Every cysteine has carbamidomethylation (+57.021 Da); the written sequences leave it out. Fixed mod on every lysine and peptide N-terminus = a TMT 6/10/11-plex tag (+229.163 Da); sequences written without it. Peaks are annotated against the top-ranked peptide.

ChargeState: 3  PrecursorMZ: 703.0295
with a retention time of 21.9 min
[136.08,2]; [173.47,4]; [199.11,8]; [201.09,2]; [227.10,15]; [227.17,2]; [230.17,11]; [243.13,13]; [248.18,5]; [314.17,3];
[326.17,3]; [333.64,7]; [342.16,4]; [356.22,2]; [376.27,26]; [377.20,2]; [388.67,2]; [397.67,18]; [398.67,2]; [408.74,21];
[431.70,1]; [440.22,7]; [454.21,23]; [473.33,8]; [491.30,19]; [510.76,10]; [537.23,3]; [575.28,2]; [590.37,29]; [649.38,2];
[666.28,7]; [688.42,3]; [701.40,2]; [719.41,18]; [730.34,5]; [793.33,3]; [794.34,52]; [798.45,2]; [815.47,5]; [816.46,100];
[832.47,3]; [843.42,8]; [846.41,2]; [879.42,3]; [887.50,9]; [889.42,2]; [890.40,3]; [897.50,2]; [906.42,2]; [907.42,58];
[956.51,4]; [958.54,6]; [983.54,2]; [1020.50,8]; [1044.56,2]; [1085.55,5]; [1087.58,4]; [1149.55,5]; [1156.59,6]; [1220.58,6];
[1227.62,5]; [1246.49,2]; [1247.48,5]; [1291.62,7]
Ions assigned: y1 +K 376.27 | y2 +D 491.30 | y3 +V 590.37 | y4 +E 719.41 | y5 +P 816.46 | y5(2+) 408.74 | y6 +A 887.50 | y7 +A 958.54 | y8 +E 1087.58 | b1 +M(+15.99) 377.20 | b2 +C 537.23 | b3 +E 666.28 | b4 +Q 794.34 | b5 +I 907.42 | b6 +L 1020.50 | b7 +E 1149.55 | b8 +A 1220.58 | b9 +A 1291.62 | y4-H2O 701.40 | y5-H2O 798.45 | b4-CH4SO 730.34 | b5-CH4SO 843.42 | b5-H2O 889.42 | b5-NH3 890.40 | b6-CH4SO 956.51 | b7-CH4SO 1085.55 | b8-CH4SO 1156.59 | b9-CH4SO 1227.62 | a5 879.42 | internal-PE-CO 199.11 | internal-EA 201.09 | internal-PE 227.10 | internal-IL 227.17 | internal-LE 243.13 | internal-LEA 314.17 | internal-PEV 326.17 | internal-ILE 356.22 | tag ion 230.17
Best candidate: M(+15.99)CEQILEAAPEVDK
Estimated confidence: confident
PTMs: oxidation on M1
Calculated monoisotopic mass: 2106.0743 Da
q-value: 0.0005
From protein: Uricase (CTHT_0071370, G0SFM4)
Position in protein: 234-247
Taxon: Chaetomium thermophilum
Order not shown by the fragments: none

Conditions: The sample is from Thermochaetoides thermophila. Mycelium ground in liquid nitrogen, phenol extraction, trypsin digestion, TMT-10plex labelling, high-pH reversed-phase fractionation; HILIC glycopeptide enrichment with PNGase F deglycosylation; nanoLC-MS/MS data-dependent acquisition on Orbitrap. Sample conditions: strain: CGMCC 3.17990; material: mycelium; medium: CCM medium; time: 3 days growth; temperature: 30, 50 and 55 °C mixed in one TMT set; fraction: 5. Proteolytic enzyme: trypsin. Data were collected with HCD fragmentation on Q Exactive Plus.